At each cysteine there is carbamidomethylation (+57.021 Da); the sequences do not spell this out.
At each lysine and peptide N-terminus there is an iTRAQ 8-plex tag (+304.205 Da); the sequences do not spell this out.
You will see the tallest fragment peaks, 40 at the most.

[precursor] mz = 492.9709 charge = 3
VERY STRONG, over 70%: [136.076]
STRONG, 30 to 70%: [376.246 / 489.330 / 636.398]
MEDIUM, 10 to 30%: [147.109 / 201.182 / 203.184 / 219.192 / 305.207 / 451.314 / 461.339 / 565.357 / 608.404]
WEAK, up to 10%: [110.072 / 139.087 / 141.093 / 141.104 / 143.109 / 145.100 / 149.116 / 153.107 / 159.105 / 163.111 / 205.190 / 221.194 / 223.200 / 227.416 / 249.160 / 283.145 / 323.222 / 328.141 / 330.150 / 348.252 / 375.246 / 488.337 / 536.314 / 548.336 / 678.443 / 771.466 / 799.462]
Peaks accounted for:
451.31,y_1 +K
565.36,y_2 +N
678.44,y_3 +I
376.25,b_1 +A
489.33,b_2 +I
636.40,b_3 +F
799.46,b_4 +Y
548.34,y_2-NH3
348.25,a_1
461.34,a_2
608.40,a_3
771.47,a_4
136.08,immonium Y
Top hit: AIFYINK
Match confidence: confident
Monoisotopic mass: 1475.8962 Da
Bond coverage: 6 of 6
Observed mass: 1475.891 Da
Order taken from the database: none

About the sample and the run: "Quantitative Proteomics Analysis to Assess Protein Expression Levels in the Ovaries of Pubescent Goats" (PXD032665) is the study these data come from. Species sampled: Capra hircus. The sample: strain: Anhui white goat; material: ovary; itraq mix: prepubertal and pubertal ovaries. Digestion: trypsin. Instrument: Q Exactive HF.